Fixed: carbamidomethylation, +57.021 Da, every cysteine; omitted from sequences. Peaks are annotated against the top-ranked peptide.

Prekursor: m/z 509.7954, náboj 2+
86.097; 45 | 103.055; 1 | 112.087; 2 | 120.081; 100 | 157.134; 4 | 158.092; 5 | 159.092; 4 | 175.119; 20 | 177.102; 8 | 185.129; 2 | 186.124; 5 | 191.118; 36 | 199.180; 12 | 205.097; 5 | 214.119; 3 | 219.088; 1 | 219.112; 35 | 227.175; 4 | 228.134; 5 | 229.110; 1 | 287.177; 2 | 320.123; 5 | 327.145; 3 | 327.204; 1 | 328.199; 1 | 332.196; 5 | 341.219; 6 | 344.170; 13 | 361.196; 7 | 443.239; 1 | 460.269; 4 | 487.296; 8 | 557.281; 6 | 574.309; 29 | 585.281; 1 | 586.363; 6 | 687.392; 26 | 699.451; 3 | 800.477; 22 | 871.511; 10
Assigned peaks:
imm(L/I): 86.097
imm(R-17): 112.087
imm(F): 120.081
AL-28 internal: 157.134
y1-17: 158.092
imm(W): 159.092
y1: 175.119
AL internal: 185.129
NV-28 internal: 186.124
a2: 191.118
LI-28 internal: 199.180
NV internal: 214.119
b2: 219.112
LI internal: 227.175
IN internal: 228.134
INV internal: 327.204
b3: 332.196
LIN internal: 341.219
y2-17: 344.170
y2: 361.196
y3-17: 443.239
y3: 460.269
y4-17: 557.281
y4: 574.309
y5: 687.392
y6: 800.477
y7: 871.511
First choice: FALINVWR (0.99)
Calculated mass: 1017.5760 Da; Matched intensity: 90%; Bond coverage: 7 of 7; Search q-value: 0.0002; Neutral mass: 1017.576 Da; Residues the ladder does not order: none

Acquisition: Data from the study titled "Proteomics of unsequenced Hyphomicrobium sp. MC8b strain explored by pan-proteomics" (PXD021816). Source species: Hyphomicrobium sp. MC8b. The sample: strain: MC8b; material: cells; medium: mineral minimal medium; time: exponential phase; genome: PRJEB40967. Enzyme used for proteolysis: trypsin. Which instrument? Q Exactive HF.